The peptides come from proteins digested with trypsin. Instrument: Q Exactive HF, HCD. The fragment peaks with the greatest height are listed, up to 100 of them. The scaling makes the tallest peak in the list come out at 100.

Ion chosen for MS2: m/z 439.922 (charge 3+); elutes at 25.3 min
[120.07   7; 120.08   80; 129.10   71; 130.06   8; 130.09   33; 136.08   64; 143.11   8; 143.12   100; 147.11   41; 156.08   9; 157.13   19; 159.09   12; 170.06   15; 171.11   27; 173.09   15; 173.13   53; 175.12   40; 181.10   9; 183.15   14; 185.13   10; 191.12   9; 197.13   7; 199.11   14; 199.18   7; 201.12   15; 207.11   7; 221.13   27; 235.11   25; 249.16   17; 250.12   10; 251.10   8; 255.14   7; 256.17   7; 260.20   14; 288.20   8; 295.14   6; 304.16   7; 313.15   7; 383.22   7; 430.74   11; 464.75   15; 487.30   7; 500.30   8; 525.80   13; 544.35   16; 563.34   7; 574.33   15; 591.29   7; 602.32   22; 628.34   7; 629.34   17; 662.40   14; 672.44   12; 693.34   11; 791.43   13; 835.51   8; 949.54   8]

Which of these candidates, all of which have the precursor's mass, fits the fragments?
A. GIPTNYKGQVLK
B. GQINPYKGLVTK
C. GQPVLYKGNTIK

Option A. b and y ions with a match: 9 for A, 1 for B and 2 for C.

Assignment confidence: very strong
Fragment assignments: y1-H2O (129.10); y1-NH3 (130.09); immonium Y (136.08); a2 (143.12); y1 (147.11); b2 (171.11); y2 (260.20); int PTN-H2O (295.14); int PTN (313.15); y10+++ (383.22); y9++ (525.80); y5 (544.35); y10++ (574.33); y6 (672.44); y7 (835.51); y8 (949.54)